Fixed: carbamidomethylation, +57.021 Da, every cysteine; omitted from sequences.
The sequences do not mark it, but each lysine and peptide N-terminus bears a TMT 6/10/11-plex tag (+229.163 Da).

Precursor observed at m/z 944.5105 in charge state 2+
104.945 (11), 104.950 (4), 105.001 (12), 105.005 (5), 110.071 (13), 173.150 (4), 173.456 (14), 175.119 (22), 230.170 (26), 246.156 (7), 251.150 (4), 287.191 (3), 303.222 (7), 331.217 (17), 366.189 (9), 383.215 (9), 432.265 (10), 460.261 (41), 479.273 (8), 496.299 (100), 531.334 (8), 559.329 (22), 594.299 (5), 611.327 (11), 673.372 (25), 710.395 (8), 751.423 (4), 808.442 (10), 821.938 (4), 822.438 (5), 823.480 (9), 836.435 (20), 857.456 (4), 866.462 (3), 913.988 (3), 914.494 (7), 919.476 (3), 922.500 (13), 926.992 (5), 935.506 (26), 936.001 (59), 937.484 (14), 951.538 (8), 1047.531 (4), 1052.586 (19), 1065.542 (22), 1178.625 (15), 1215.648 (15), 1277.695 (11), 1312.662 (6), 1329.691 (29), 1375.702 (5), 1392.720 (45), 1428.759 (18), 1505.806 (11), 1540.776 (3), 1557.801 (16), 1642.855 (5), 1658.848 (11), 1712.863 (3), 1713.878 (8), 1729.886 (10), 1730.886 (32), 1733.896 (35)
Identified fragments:
175.119: y1 +R
246.156: y2 +A
383.215: y3 +H
496.299: y4 +L
611.327: y5 +D
710.395: y6 +V
823.480: y7 +L
951.538: y8 +Q
1052.586: y9 +T
1215.648: y10 +Y
1329.691: y11 +N
1428.759: y12 +V
1557.801: y13 +E
331.217: b1 +T
460.261: b2 +E
559.329: b3 +V
673.372: b4 +N
836.435: b5 +Y
937.484: b6 +T
1065.542: b7 +Q
1178.625: b8 +L
1277.695: b9 +V
1392.720: b10 +D
1505.806: b11 +L
1642.855: b12 +H
821.938: b12^2
857.456: b13^2 +A
366.189: y3-17
479.273: y4-17
594.299: y5-17
1312.662: y11-17
1540.776: y13-17
919.476: b6-18
1047.531: b7-18
1375.702: b10-17
303.222: a1
432.265: a2
531.334: a3
808.442: a5
935.506: precursor-18^2
936.001: precursor-17^2
251.150: internal LH
110.071: H immonium
230.170: intact tag
822.438: b12^2 M+1
Leading candidate: TEVNYTQLVDLHAR (prob. 0.99)
Mods: only the fixed ones; Formula: C80[13C]4H135N22[15N]O26; Monoisotopic mass: 1887.0053 Da; Intensity explained: 80%; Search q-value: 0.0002; Order taken from the database: none

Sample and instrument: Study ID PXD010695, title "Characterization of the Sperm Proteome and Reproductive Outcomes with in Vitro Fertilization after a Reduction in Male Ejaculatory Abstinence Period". organism=Homo sapiens. The sample: material: sperm from semen; clinical group: normal. Digestion enzyme: trypsin. Instrument = Orbitrap Fusion; fragmentation = HCD.